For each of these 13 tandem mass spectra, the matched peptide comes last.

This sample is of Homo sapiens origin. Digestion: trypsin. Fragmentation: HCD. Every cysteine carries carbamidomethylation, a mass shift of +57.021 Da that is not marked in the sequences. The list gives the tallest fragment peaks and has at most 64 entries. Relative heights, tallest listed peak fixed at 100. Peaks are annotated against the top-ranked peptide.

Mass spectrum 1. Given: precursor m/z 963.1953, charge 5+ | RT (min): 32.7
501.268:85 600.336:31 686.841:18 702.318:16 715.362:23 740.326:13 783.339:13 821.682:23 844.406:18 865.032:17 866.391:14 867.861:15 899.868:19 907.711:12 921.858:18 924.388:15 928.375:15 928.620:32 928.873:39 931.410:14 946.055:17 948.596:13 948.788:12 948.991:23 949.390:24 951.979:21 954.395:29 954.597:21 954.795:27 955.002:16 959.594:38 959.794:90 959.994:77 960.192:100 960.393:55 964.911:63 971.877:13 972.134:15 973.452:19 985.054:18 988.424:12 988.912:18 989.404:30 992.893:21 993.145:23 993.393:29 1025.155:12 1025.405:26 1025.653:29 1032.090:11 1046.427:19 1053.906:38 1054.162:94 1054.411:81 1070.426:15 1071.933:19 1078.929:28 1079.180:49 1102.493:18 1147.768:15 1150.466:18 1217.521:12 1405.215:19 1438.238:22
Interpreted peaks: 501.268 y5, 600.336 y6, 715.362 y7, 844.406 y8, 973.452 y9, 1102.493 y10, 1217.521 y11, 924.388 y16^2, 988.912 y17^2, 1046.427 y18^2, 686.841 b11^2, 866.391 b14^2, 988.424 b16^2, 740.326 b18^3, 783.339 b19^3, 821.682 b20^3, 907.711 b22^3, 946.055 b23^3, 1032.090 b25^3, 1070.426 b26^3, 959.594 prec-H2O^5, 959.794 prec-NH3^5, 959.994 prec-NH3^5 M+1, 960.192 prec-NH3^5 M+2, 960.393 prec-NH3^5 M+3
Candidate: KRKEEEEAEDKEDDEDKDEDEEDEEDKEEDEEEDVPGQ(+0.98)AK (90%)
PTMs: deamidation on Q38
Calculated monoisotopic mass: 4810.9344 Da
Precursor neutral mass: 4810.940 Da
Residues whose order the peaks leave open: K1-K11, E12-D14, E15-D16, K17-D18, K27-E29, P36-K40

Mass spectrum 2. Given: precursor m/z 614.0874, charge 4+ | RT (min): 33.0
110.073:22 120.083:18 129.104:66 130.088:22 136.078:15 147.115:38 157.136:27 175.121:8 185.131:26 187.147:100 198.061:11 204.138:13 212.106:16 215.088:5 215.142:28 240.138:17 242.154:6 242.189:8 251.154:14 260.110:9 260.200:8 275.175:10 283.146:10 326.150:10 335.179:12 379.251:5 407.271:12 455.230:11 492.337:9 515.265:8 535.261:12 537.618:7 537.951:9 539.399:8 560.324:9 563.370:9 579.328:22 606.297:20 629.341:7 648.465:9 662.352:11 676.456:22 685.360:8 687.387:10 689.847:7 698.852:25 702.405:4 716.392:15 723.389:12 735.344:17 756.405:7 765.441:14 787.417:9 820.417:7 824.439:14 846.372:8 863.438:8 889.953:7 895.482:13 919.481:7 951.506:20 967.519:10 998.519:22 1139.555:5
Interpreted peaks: 147.115 y1, 260.200 y2, 407.271 y3, 204.138 y3^2, 787.417 y7, 998.519 y9, 185.131 b2, 539.399 b5, 676.456 b6, 129.104 y1-H2O, 130.088 y1-NH3, 242.189 y2-H2O, 157.136 a2, 648.465 a6, 283.146 internal-PNA, 326.150 internal-NPN, 379.251 internal-KLH, 455.230 internal-PDKN, 492.337 internal-LKLH, 110.073 imm(H), 120.083 imm(F)
Candidate: LALKLHPDKNPNNPNAHGDFLK (90%)
PTMs: none
Calculated monoisotopic mass: 2452.2975 Da
Precursor neutral mass: 2452.320 Da
Residues whose order the peaks leave open: L1-A2, L3-L5, P7-N13, P14-N15, A16-D19

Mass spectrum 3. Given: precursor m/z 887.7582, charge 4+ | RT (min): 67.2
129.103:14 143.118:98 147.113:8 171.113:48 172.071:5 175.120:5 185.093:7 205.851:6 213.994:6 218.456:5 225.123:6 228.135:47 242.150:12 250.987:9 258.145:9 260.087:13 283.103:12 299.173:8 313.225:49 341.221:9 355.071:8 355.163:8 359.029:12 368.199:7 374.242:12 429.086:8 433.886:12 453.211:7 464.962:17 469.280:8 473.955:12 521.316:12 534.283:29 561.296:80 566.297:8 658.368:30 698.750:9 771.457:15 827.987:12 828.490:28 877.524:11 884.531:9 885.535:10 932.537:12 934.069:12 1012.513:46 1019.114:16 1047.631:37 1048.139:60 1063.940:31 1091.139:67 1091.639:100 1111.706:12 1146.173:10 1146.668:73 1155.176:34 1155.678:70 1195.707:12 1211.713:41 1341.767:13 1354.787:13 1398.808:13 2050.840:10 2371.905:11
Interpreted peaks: 147.113 y1, 374.242 y3, 521.316 y4, 658.368 y5, 771.457 y6, 884.531 y7, 1111.706 y9, 827.987 y15^2, 877.524 y16^2, 934.069 y17^2, 1019.114 y19^2, 1047.631 y20^2, 698.750 y20^3, 1091.139 y21^2, 1155.176 y22^2, 1211.713 y23^2, 171.113 b2, 228.135 b3, 341.221 b4, 469.280 b5, 1012.513 b11, 1091.639 b33^3, 129.103 y1-H2O, 258.145 y2-NH3, 1146.173 y22-H2O^2, 1146.668 y22-NH3^2, 143.118 a2, 313.225 a4, 172.071 internal-GN, 242.150 internal-IQ, 260.087 internal-SGD, 299.173 internal-GIQ, 828.490 y15^2 M+1, 885.535 y7 M+1, 1048.139 y20^2 M+1, 1155.678 y22^2 M+1
Candidate: AVGIQGNLSGDLLQSGGLLVVSKGGDKVLLHFVQK as its M+1 isotope (90%)
PTMs: none
Calculated monoisotopic mass: 3545.9934 Da
Precursor neutral mass: 3547.004 Da (M+1 peak)
Residues whose order the peaks leave open: A1-V2, G6-D11, G17-L18, V21-D26, K27-V28

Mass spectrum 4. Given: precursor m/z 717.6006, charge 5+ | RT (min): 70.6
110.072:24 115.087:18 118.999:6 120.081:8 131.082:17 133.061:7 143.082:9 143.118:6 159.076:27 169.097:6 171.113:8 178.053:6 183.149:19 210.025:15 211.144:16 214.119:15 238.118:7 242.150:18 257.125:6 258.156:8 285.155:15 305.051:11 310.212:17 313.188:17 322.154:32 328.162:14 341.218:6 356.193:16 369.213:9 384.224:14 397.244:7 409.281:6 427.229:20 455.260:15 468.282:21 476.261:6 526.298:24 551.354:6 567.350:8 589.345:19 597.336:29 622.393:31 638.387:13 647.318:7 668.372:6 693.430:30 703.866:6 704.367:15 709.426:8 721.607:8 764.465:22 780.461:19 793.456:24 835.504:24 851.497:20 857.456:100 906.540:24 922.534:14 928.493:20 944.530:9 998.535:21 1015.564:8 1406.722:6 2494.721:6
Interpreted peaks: 322.154 y2, 647.318 y5, 857.456 y7, 928.493 y8, 1406.722 y12, 703.866 y12^2, 159.076 b2, 369.213 b4, 468.282 b5, 567.350 b6, 638.387 b7, 709.426 b8, 780.461 b9, 851.497 b10, 922.534 b11, 258.156 y2-CH4SO, 793.456 y7-CH4SO, 238.118 b3-H2O, 131.082 a2, 341.218 a4, 214.119 internal-AAA, 242.150 internal-VAA, 257.125 internal-AQG, 285.155 internal-QGV, 310.212 internal-PLV, 313.188 internal-VAAA, 328.162 internal-AAQG, 356.193 internal-AQGV, 397.244 internal-SPLV, 409.281 internal-PLVV, 476.261 internal-PQHL, 551.354 internal-PLVVAA, 589.345 internal-PQHLL, 110.072 imm(H), 120.081 imm(F)
Candidate: ASPLVVAAAAAAAVAAQGVPQHLLPPFHAPLPIDM(+15.99)R (90%)
PTMs: oxidation on M35
Calculated monoisotopic mass: 3582.9497 Da
Precursor neutral mass: 3582.967 Da
Residues whose order the peaks leave open: A1-S2, P3-L4, A12-L24, P25-H28, P30-L31, P32-D34, M35-R36

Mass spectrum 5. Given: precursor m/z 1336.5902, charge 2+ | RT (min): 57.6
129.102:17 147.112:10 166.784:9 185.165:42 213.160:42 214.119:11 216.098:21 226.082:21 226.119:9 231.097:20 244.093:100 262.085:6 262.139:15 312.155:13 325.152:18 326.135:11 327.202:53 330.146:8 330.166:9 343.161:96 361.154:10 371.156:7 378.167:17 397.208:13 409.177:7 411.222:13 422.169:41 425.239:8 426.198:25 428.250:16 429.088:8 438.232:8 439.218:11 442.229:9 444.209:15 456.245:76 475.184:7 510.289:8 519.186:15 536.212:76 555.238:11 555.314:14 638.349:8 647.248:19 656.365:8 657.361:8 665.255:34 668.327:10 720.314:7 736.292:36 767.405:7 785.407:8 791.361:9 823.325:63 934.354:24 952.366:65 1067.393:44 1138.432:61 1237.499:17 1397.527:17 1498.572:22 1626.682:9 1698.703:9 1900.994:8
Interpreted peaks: 147.112 y1, 262.139 y2, 422.169 y3, 536.212 y4, 665.255 y5, 736.292 y6, 823.325 y7, 952.366 y8, 1067.393 y9, 1138.432 y10, 1237.499 y11, 1397.527 y12, 1498.572 y13, 213.160 b2, 327.202 b3, 456.245 b4, 555.314 b5, 656.365 b6, 785.407 b7, 129.102 y1-H2O, 519.186 y4-NH3, 647.248 y5-H2O, 934.354 y8-H2O, 438.232 b4-H2O, 439.218 b4-NH3, 638.349 b6-H2O, 185.165 a2, 428.250 a4, 214.119 internal-VN, 216.098 internal-NE-CO, 226.082 internal-NE-H2O, 231.097 internal-TE, 244.093 internal-NE, 262.085 internal-TC, 312.155 internal-EVT-H2O, 325.152 internal-VNE-H2O, 330.166 internal-EVT, 343.161 internal-VNE, 361.154 internal-TCV, 378.167 internal-TEF, 442.229 internal-VNEV, 444.209 internal-NEVT
Candidate: LVNEVTEFAK(+43.01)TCVADESAENCDK (99%)
PTMs: carbamylation on K10
Calculated monoisotopic mass: 2671.1742 Da
Precursor neutral mass: 2671.166 Da
Residues whose order the peaks leave open: L1-V2, F8-K10

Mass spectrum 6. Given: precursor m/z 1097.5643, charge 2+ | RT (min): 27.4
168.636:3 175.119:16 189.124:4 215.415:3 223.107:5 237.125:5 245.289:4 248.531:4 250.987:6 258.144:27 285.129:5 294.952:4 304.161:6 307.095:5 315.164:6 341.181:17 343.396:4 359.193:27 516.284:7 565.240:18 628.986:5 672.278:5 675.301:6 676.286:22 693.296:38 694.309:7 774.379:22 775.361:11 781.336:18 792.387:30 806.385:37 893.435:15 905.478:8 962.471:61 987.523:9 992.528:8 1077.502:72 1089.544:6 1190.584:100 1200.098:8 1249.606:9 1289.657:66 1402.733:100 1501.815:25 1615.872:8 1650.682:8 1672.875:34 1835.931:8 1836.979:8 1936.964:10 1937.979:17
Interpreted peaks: 175.119 y1, 304.161 y2, 565.240 y4, 693.296 y5, 806.385 y6, 962.471 y8, 1077.502 y9, 1190.584 y10, 1402.733 y12, 1672.875 y15, 1835.931 y16, 1936.964 y17, 258.144 b2, 359.193 b3, 792.387 b7, 905.478 b8, 1289.657 b12, 1501.815 b14, 341.181 b3-H2O, 675.301 b6-H2O, 676.286 b6-NH3, 774.379 b7-H2O, 775.361 b7-NH3, 987.523 b9-NH3, 1937.979 y17 M+1
Candidate: (+42.01)-SKTYGNVLVLDGVIQCTER (95%); or SK(+42.01)TYGNVLVLDGVIQCTER (5%)
The site of the modification is ambiguous.
PTMs: acetylation on the N-terminus
Calculated monoisotopic mass: 2193.1100 Da
Precursor neutral mass: 2193.114 Da
Residues whose order the peaks leave open: S1-K2, G5-V7, C16-T17

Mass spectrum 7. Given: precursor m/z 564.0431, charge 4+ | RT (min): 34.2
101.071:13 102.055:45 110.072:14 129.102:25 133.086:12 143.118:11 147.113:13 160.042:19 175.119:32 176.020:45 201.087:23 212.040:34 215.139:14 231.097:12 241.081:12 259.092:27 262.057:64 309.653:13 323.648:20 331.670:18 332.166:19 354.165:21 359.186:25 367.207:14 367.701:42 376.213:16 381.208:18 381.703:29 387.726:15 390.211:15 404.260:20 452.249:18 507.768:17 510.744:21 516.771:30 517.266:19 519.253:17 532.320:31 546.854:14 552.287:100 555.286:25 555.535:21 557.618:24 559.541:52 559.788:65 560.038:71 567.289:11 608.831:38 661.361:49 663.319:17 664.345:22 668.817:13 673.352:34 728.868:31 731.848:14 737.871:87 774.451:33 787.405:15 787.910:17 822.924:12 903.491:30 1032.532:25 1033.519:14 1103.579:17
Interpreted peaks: 175.119 y1, 404.260 y3, 532.320 y4, 661.361 y5, 774.451 y6, 387.726 y6^2, 903.491 y7, 452.249 y7^2, 1032.532 y8, 516.771 y8^2, 552.287 y9^2, 608.831 y10^2, 673.352 y11^2, 737.871 y12^2, 787.405 y13^2, 822.924 y14^2, 390.211 b7^2, 519.253 b9^2, 507.768 y8-H2O^2, 664.345 y11-H2O^2, 728.868 y12-H2O^2, 663.319 b6-NH3, 331.670 b6-H2O^2, 332.166 b6-NH3^2, 381.208 b7-H2O^2, 510.744 b9-NH3^2, 731.848 b13-NH3^2, 101.071 a1, 559.541 prec-H2O^4, 559.788 prec-NH3^4, 201.087 internal-AE, 231.097 internal-EE-CO, 241.081 internal-EE-H2O, 259.092 internal-EE, 102.055 imm(E), 110.072 imm(H), 560.038 prec-NH3^4 M+1, 787.910 y13^2 M+1
Candidate: QKHSQAVEELAEQ(+0.98)LEQTKR (99%)
PTMs: deamidation on Q13
Calculated monoisotopic mass: 2252.1397 Da
Precursor neutral mass: 2252.143 Da
Residues whose order the peaks leave open: Q1-Q5, T17-K18

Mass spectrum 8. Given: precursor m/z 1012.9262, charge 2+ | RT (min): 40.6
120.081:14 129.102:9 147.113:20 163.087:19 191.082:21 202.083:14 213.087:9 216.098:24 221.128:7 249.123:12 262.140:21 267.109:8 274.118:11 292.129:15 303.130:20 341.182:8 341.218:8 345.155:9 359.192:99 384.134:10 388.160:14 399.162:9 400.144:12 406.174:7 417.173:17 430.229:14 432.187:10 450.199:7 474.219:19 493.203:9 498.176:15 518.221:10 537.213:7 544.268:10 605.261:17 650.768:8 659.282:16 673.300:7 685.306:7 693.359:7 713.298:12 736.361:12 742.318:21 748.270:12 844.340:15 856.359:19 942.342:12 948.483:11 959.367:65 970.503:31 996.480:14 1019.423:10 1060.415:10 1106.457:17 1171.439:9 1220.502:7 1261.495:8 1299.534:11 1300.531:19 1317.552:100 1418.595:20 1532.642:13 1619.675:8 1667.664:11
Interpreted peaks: 147.113 y1, 262.140 y2, 359.192 y3, 474.219 y4, 605.261 y5, 742.318 y6, 856.359 y7, 1019.423 y8, 1106.457 y9, 1220.502 y10, 1317.552 y11, 659.282 y11^2, 1418.595 y12, 1532.642 y13, 1619.675 y14, 191.082 b1, 292.129 b2, 406.174 b3, 493.203 b4, 129.102 y1-H2O, 341.182 y3-H2O, 1299.534 y11-H2O, 1300.531 y11-NH3, 650.768 y11-NH3^2, 274.118 b2-H2O, 388.160 b3-H2O, 163.087 a1, 202.083 internal-NS, 213.087 internal-DP, 216.098 internal-TN, 303.130 internal-TNS, 384.134 internal-HMD, 417.173 internal-TNSN, 498.176 internal-NHMD, 713.298 internal-PNSYNH, 120.081 imm(F)
Candidate: (+43.01)-FTNSNTPNSYNHMDPDK (99%)
PTMs: carbamylation on the N-terminus
Calculated monoisotopic mass: 2023.8330 Da
Precursor neutral mass: 2023.838 Da
Residues whose order the peaks leave open: none

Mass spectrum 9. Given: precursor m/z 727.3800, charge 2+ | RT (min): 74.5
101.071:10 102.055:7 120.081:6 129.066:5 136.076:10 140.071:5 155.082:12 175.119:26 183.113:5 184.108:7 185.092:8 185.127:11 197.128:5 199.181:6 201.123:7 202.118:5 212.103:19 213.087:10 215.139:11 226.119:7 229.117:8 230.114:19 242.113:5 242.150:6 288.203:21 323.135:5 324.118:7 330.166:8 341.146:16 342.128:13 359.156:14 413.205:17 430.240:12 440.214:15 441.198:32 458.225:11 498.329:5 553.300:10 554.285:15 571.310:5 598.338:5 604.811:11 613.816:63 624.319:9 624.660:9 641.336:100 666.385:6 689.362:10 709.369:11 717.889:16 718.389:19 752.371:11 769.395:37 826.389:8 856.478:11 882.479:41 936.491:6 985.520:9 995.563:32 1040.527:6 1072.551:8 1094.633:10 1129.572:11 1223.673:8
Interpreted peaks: 175.119 y1, 430.240 y4, 641.336 y6, 769.395 y7, 882.479 y8, 995.563 y9, 1094.633 y10, 1223.673 y11, 230.114 b2, 359.156 b3, 458.225 b4, 571.310 b5, 752.371 y7-NH3, 212.103 b2-H2O, 213.087 b2-NH3, 341.146 b3-H2O, 342.128 b3-NH3, 440.214 b4-H2O, 441.198 b4-NH3, 553.300 b5-H2O, 554.285 b5-NH3, 666.385 b6-H2O, 101.071 a1, 202.118 a2, 717.889 prec-H2O^2, 185.092 internal-PS, 201.123 internal-EV-CO, 226.119 internal-QP, 229.117 internal-EV, 242.150 internal-LQ, 330.166 internal-TEV, 102.055 imm(E), 718.389 prec-H2O^2 M+1
Candidate: QTEVLLQPNPSAR as its M+1 isotope (90%)
PTMs: none
Calculated monoisotopic mass: 1451.7732 Da
Precursor neutral mass: 1452.745 Da (M+1 peak)
Residues whose order the peaks leave open: Q1-T2, P8-N9, P10-A12

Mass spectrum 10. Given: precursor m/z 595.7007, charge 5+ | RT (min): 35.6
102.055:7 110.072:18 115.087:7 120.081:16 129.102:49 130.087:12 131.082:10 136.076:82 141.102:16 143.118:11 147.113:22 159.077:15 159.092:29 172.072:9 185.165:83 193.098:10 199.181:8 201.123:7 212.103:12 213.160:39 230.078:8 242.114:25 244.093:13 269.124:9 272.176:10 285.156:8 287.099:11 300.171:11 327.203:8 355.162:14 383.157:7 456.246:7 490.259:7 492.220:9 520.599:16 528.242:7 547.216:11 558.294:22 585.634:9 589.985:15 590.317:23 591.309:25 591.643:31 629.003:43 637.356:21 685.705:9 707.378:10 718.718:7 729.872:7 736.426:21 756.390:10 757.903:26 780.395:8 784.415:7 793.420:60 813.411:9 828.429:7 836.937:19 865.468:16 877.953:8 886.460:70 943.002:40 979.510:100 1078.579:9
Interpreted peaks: 147.113 y1, 707.378 y10^2, 757.903 y11^2, 793.420 y12^2, 886.460 y13^2, 591.309 y13^3, 943.002 y14^2, 629.003 y14^3, 685.705 y16^3, 159.077 b2, 528.242 b6, 129.102 y1-H2O, 130.087 y1-NH3, 784.415 y12-H2O^2, 877.953 y13-NH3^2, 242.114 b3-H2O, 131.082 a2, 269.124 internal-PNG, 285.156 internal-NGI, 287.099 internal-DNG, 547.216 internal-PNGYD, 136.076 imm(Y), 159.092 imm(W), 591.643 y13^3 M+1
Candidate: ASTPNGYDNGIIWATWKTRWYSMKK (90%)
PTMs: none
Calculated monoisotopic mass: 2973.4596 Da
Precursor neutral mass: 2973.467 Da
Residues whose order the peaks leave open: A1-S2, T3-G6, Y7-N9, G10-I11, W16-K24

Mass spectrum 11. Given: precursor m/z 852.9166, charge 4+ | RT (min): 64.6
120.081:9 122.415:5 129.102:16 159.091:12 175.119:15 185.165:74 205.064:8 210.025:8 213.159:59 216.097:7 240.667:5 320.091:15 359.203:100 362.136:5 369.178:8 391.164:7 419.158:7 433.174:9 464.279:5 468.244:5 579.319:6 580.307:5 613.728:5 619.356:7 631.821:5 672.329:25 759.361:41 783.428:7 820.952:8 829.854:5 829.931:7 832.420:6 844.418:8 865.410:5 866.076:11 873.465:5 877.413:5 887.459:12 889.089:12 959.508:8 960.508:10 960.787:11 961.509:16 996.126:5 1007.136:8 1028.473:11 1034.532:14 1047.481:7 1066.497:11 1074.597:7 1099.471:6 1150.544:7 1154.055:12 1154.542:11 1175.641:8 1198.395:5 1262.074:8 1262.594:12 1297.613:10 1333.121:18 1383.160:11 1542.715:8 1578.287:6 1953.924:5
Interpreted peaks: 175.119 y1, 359.203 y3, 672.329 y6, 759.361 y7, 887.459 y8, 1034.532 y9, 631.821 y11^2, 1154.055 y19^2, 1297.613 y22^2, 865.410 y22^3, 1333.121 y23^2, 889.089 y23^3, 1028.473 y27^3, 213.159 b2, 185.165 a2, 205.064 internal-GM(+15.99), 320.091 internal-GM(+15.99)D, 362.136 internal-M(+15.99)DV, 419.158 internal-GM(+15.99)DV, 433.174 internal-IGM(+15.99)D, 120.081 imm(F)
Candidate: IVIGM(+15.99)DVAASEFYRDGKYDLDFKSPTDPSR (90%)
PTMs: oxidation on M5
Calculated monoisotopic mass: 3407.6344 Da
Precursor neutral mass: 3407.637 Da
Residues whose order the peaks leave open: I1-V2, G4-V7, A9-E11, F12-D19, L20-D21, P25-D27, P28-S29

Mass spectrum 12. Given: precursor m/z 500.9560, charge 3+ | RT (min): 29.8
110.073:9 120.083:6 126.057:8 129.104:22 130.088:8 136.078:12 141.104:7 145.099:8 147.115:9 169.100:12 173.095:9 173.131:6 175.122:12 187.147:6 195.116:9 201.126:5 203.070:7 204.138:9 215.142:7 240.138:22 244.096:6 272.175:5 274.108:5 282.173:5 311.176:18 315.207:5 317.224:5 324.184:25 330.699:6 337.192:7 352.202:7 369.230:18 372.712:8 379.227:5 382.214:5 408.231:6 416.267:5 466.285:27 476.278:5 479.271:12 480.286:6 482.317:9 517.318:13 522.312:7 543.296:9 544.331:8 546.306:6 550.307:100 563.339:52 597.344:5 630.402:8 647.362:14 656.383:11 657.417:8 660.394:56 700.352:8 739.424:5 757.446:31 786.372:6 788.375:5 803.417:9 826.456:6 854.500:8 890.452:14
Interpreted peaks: 175.122 y1, 272.175 y2, 369.230 y3, 466.285 y4, 563.339 y5, 282.173 y5^2, 660.394 y6, 330.699 y6^2, 757.446 y7, 379.227 y7^2, 854.500 y8, 476.278 y9^2, 169.100 b2, 240.138 b3, 311.176 b4, 408.231 b5, 479.271 b6, 550.307 b7, 647.362 b8, 352.202 y3-NH3, 546.306 y5-NH3, 141.104 a2, 522.312 a7, 195.116 internal-PP, 337.192 internal-PAAP
Candidate: APAAPAAPPPPPPPPR (90%)
PTMs: none
Calculated monoisotopic mass: 1499.8249 Da
Precursor neutral mass: 1499.846 Da
Residues whose order the peaks leave open: A1-P2

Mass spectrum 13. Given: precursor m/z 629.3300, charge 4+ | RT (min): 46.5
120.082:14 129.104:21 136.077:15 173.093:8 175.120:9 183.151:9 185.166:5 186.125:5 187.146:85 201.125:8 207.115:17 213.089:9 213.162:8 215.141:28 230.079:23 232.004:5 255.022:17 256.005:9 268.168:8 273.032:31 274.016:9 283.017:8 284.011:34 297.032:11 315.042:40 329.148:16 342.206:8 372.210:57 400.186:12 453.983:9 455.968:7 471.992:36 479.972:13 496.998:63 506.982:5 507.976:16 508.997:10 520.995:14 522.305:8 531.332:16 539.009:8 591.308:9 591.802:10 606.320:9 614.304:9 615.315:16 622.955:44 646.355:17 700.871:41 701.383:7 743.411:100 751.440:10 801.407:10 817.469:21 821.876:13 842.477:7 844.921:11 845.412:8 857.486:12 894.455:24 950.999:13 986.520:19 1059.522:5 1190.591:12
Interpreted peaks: 531.332 y4, 646.355 y5, 743.411 y6, 372.210 y6^2, 842.477 y7, 844.921 y14^2, 894.455 y15^2, 950.999 y16^2, 986.520 y17^2, 215.141 b2, 801.407 b14^2, 129.104 y1-H2O, 187.146 a2, 268.168 internal-AVP, 329.148 internal-DNV, 342.206 internal-IVE, 400.186 internal-DNVA
Candidate: TLDNVAIVEEEKMEAVPDVERK (90%)
PTMs: none
Calculated monoisotopic mass: 2513.2683 Da
Precursor neutral mass: 2513.291 Da
Residues whose order the peaks leave open: T1-L2, D3-V5, E9-E14, V19-K22